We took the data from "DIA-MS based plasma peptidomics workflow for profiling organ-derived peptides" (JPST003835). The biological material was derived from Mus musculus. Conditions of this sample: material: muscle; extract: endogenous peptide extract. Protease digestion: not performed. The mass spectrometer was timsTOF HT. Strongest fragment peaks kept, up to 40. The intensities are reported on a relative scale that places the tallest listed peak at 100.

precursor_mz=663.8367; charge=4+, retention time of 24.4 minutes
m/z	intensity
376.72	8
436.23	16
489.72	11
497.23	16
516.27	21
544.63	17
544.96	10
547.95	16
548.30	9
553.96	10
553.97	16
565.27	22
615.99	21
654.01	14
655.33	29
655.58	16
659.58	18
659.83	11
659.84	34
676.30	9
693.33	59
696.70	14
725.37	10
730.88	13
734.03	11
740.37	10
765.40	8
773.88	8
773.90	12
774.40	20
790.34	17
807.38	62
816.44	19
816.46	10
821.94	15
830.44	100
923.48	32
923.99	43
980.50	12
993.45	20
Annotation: 436.23 = y3 +NRF, 565.27 = y4 +E, 693.33 = y5 +Q, 807.38 = y6 +N, 993.45 = y7 +W, 497.23 = y7^2, 773.90 = b13^2, 516.27 = b13^3, 830.44 = b14^2 +L, 553.96 = b14^3, 923.48 = b15^2 +W, 615.99 = b15^3, 980.50 = b16^2 +N, 654.01 = b16^3, 696.70 = b17^3 +Q, 676.30 = y5-NH3, 790.34 = y6-NH3, 765.40 = b13-NH3^2, 821.94 = b14-NH3^2, 659.58 = p-NH3^4, 659.83 = p-NH3^4 isotope, 774.40 = b13^2 isotope, 923.99 = b15^2 isotope
Top hit: [Acetyl]-TTHRLVMVRHGESLWNQENRF, 90%
Molecular formula: C115H178N38O33S
Theoretical neutral mass: 2651.3139 Da
Precursor error: +1.4 ppm
Intensity explained: 70%
Bond coverage: 6 of 20
Protein: Phosphoglycerate mutase 2 (Pgam2, O70250)
Position in protein: 2-22
Species: Mus musculus
Measured neutral mass: 2651.318 Da
Order taken from the database: T1-S13, N19-F21